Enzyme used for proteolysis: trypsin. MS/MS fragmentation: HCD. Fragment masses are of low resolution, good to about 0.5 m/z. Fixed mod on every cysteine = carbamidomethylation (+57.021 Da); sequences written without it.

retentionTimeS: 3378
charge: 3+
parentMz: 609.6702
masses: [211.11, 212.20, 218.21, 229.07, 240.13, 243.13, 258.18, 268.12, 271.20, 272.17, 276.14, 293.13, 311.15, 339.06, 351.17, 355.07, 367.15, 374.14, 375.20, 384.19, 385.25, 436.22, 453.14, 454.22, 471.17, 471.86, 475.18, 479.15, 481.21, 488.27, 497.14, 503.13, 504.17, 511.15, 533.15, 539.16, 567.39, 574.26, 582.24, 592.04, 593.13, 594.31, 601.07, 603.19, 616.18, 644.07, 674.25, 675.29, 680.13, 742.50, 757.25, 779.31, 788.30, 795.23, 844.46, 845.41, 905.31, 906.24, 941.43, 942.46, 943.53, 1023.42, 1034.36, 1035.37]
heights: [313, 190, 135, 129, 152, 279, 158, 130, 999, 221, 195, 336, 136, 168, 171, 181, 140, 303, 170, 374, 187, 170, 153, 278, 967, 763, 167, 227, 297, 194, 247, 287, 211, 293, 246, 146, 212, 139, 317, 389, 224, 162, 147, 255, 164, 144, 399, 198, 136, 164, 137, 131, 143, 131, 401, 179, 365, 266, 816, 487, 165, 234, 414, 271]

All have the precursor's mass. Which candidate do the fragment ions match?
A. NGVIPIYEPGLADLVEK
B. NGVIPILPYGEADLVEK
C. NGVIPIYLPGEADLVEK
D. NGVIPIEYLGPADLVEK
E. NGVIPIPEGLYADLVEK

A
b and y ions matched in the spectrum: 14 for A, 11 for B, 12 for C, 12 for D and 11 for E.

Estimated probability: 99%
Peak annotations:
- 276.14: y2+
- 375.20: y3+
- 488.27: y4+
- 603.19: y5+
- 674.25: y6+
- 844.46: y8+
- 941.43: y9+
- 471.17: y9++
- 271.20: b3+
- 384.19: b4+
- 481.21: b5+
- 367.15: b4-NH3+
- 243.13: a3+
- 675.29: y6+ iso1
- 845.41: y8+ iso1
- 942.46: y9+ iso1